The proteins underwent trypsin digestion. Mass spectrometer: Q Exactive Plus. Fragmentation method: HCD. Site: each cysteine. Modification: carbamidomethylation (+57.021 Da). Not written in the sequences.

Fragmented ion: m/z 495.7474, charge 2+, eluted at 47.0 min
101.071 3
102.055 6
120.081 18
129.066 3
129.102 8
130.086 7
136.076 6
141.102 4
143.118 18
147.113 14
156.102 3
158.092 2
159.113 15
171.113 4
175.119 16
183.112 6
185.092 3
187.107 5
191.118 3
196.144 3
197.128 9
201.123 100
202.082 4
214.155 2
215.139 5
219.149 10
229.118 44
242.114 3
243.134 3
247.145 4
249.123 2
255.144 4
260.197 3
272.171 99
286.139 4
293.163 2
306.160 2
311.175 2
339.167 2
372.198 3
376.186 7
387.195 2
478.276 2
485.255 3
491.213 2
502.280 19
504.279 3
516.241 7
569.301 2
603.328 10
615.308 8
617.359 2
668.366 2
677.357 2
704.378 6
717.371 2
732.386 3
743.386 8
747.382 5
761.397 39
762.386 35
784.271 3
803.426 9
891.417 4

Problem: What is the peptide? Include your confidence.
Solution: VEFVEDPR, probability 99%

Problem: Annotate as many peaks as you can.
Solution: y1 = 175.119; y2 = 272.171; y3 = 387.195; y4 = 516.241; y5 = 615.308; y7 = 891.417; b2 = 229.118; b3 = 376.186; y1-NH3 = 158.092; y2-NH3 = 255.144; a2 = 201.123; internal FV-CO = 219.149; internal FV = 247.145; internal FVED = 491.213; imm(E) = 102.055; imm(F) = 120.081